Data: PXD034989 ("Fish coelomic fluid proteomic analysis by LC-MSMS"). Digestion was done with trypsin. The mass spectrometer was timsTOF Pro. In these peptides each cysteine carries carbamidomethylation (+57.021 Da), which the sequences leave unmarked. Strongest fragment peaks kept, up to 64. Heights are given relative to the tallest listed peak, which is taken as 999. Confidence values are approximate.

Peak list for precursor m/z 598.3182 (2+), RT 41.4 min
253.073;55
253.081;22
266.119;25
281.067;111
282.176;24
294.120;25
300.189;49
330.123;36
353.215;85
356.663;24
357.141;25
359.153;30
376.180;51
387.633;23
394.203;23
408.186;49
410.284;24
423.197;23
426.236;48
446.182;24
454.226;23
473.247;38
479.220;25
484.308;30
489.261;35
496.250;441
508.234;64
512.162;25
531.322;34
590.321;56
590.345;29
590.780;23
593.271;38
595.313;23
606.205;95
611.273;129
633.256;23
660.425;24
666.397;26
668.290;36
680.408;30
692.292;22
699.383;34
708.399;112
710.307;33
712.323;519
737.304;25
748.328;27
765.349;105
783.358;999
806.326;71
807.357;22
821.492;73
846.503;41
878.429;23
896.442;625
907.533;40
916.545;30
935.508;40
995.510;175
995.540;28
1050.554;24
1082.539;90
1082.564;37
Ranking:
1. LSVIATDASYR (99%)
Modified residues: none | Chemical formula: C52H86N14O18 | Precursor error: -2.2 ppm | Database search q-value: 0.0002 | Observed mass: 1194.622 Da | Order not shown by the fragments: A8-R11
Annotation: y_4 at 496.250; y_5 at 611.273; y_6 at 712.323; y_6++ at 356.663; y_7 at 783.358; y_8 at 896.442; y_9 at 995.510; y_10 at 1082.539; b_3 at 300.189; b_5 at 484.308; y_3-NH3 at 408.186; y_4-NH3 at 479.220; y_7-H2O at 765.349; y_8-H2O at 878.429; b_3-H2O at 282.176; int. ATDA at 359.153